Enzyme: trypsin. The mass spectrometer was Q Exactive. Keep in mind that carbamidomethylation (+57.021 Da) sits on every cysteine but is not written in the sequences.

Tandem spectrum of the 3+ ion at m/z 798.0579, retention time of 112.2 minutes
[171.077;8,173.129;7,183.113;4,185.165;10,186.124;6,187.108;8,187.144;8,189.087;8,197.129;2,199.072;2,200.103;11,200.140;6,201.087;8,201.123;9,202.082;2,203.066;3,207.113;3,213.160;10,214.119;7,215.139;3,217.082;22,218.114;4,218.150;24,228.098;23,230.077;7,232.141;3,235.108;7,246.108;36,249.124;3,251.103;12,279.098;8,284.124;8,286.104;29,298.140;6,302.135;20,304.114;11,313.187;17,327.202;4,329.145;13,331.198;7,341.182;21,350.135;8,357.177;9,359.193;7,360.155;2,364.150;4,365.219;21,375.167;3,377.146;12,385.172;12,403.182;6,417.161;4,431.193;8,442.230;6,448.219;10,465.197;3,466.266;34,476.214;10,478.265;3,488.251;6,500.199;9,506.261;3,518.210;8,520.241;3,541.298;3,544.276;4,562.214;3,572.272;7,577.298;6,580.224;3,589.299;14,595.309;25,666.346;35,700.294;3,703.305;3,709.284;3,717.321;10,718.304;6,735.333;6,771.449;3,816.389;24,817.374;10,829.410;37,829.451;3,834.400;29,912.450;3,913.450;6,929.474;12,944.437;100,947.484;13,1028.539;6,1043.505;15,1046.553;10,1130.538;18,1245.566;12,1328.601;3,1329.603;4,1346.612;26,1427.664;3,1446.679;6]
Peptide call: SGTIFDNVLVTDSVDYAETFAK
Match probability: 99%
PTMs: none
Molecular formula: C107H162N24O38
Theoretical neutral mass: 2391.1482 Da
Error: +1.5 ppm
Precursor neutral mass: 2391.152 Da
Order not fixed by the main ion series: S1-T3, D6-N7, A21-K22
Annotation: 183.113 -> y3++, 185.165 -> internal VL-CO, 186.124 -> internal NV-CO, 187.108 -> internal SV, 187.144 -> internal TI-CO, 189.087 -> internal TD-CO, 197.129 -> internal TI-H2O, 199.072 -> internal TD-H2O, 200.140 -> y2-H2O, 201.087 -> internal AE, 201.123 -> y2-NH3, 202.082 -> internal DN-CO, 203.066 -> internal DS, 207.113 -> internal YA-CO, 213.160 -> internal VL, 214.119 -> internal NV, 215.139 -> internal TI, 217.082 -> internal TD, 218.114 -> a3, 218.150 -> y2, 228.098 -> b3-H2O, 230.077 -> internal DN, 235.108 -> internal YA, 246.108 -> b3, 249.124 -> internal TF, 251.103 -> internal DY-CO, 279.098 -> internal DY, 284.124 -> internal DSV-H2O, 286.104 -> internal TDS-H2O, 302.135 -> internal DSV, 304.114 -> internal TDS, 327.202 -> internal NVL, 329.145 -> internal DNV, 331.198 -> a4, 341.182 -> b4-H2O, 350.135 -> internal DYA, 359.193 -> b4, 364.150 -> internal YAE, 365.219 -> y3, 377.146 -> internal FDN, 403.182 -> internal VTDS, 417.161 -> internal DSVD, 442.230 -> internal DNVL, 465.197 -> internal SVDY, 466.266 -> y4, 476.214 -> internal FDNV, 478.265 -> a5, 488.251 -> b5-H2O, 506.261 -> b5, 577.298 -> y5-H2O, 595.309 -> y5, 666.346 -> y6, 717.321 -> b7-H2O, 718.304 -> b7-NH3, 735.333 -> b7, 816.389 -> b8-H2O, 817.374 -> b8-NH3, 829.410 -> y7, 834.400 -> b8, 929.474 -> b9-H2O, 944.437 -> y8, 947.484 -> b9, 1028.539 -> b10-H2O, 1043.505 -> y9, 1046.553 -> b10, 1130.538 -> y10, 1245.566 -> y11, 1328.601 -> y12-H2O, 1329.603 -> y12-H2O 13C, 1346.612 -> y12, 1427.664 -> y13-H2O